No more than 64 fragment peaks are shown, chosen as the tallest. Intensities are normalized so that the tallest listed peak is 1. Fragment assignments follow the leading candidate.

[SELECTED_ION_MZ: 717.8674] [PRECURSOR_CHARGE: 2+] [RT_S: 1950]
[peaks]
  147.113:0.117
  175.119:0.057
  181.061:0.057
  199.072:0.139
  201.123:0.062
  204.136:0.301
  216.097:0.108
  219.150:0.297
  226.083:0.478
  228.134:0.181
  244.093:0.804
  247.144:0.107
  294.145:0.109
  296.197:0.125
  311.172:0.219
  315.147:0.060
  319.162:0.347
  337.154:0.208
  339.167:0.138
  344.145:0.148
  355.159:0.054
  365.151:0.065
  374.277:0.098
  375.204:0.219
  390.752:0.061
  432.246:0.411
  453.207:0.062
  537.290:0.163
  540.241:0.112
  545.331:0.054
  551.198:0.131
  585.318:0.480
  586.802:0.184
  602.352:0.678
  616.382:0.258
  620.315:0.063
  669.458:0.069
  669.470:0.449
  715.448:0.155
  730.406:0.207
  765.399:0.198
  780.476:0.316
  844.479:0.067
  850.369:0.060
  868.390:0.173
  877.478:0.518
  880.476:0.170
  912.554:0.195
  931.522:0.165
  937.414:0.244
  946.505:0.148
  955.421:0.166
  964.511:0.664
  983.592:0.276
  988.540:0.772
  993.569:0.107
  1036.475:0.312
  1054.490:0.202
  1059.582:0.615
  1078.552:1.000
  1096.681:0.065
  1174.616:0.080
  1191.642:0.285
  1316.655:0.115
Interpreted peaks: 147.113 -> y1, 204.136 -> y2, 319.162 -> y3, 432.246 -> y4, 545.331 -> y5, 602.352 -> y6, 730.406 -> y7, 877.478 -> y8, 964.511 -> y9, 1078.552 -> y10, 1191.642 -> y11, 244.093 -> b2, 946.505 -> y9-18, 1174.616 -> y11-17, 226.083 -> b2-18, 339.167 -> b3-18, 453.207 -> b4-18, 540.241 -> b5-18, 216.097 -> a2, 228.134 -> internal NI
Putative peptide: ENINSFQGLLDGK, confident
PTMs: none | Molecular formula: C62H99N17O22 | Theoretical neutral mass: 1433.7151 Da | Cleavages seen: 11 of 12 | Measured neutral mass: 1433.720 Da | Order taken from the database: E1-N2

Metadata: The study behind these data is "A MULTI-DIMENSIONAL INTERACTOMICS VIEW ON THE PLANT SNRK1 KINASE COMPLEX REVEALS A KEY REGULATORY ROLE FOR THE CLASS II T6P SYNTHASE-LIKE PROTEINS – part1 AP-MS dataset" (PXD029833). The sample is from Arabidopsis thaliana. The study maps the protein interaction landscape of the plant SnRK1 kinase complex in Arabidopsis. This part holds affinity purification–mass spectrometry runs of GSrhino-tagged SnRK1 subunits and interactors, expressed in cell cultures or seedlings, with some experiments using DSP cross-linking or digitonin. Protease used: trypsin.